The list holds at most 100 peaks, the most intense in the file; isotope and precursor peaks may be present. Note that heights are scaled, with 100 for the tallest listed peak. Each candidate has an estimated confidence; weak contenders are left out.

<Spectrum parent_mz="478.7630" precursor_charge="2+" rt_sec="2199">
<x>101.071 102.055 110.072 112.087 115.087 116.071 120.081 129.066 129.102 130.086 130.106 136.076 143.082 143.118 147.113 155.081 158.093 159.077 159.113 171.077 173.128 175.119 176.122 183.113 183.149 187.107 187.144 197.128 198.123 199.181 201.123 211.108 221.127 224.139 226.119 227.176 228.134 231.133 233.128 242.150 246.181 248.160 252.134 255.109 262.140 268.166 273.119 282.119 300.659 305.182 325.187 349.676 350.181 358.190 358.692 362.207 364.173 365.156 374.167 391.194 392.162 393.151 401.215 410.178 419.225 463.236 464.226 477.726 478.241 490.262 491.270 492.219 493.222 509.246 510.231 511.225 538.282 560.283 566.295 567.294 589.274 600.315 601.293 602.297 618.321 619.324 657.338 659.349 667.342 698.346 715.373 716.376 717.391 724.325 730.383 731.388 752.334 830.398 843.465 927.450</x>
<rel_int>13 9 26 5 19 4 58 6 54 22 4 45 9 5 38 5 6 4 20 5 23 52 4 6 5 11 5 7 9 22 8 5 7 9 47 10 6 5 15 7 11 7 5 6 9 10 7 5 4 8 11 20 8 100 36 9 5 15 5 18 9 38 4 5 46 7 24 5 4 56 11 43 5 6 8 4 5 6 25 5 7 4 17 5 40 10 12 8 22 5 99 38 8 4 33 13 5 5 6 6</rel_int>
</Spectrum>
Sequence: AGLPQVTDR
Assignment confidence: 0.99
Monoisotopic mass: 955.5087 Da
Share of listed intensity explained: 38%
Cleavages seen: 6 of 8
Source protein: GM01970p (Rrp46, Q95TW1)
Location: 70-78
Neutral mass: 955.511 Da
Order not fixed by the main ion series: A1-G2, T7-D8
Peaks accounted for: 101.071 [a(2)], 112.087 [imm R-17], 129.066 [b(2)], 158.093 [y(1)-17], 175.119 [y(1)], 176.122 [y(1)+i], 224.139 [b(3)-18], 242.150 [b(3)], 268.166 [GLP internal], 273.119 [y(2)-17], 300.659 [y(5)-18(2+)], 325.187 [PQV internal], 349.676 [y(6)-17(2+)], 350.181 [y(6)-17(2+)+i], 358.190 [y(6)(2+)], 358.692 [y(6)(2+)+i], 374.167 [y(3)-17], 391.194 [y(3)], 490.262 [y(4)], 491.270 [y(4)+i], 600.315 [y(5)-18], 601.293 [y(5)-17], 602.297 [y(5)-17+i], 618.321 [y(5)], 619.324 [y(5)+i], 698.346 [y(6)-17], 715.373 [y(6)], 716.376 [y(6)+i]

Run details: The sample was taken from Drosophila melanogaster. Protein cleavage by trypsin. Fragment spectra were generated by HCD and measured on Q Exactive.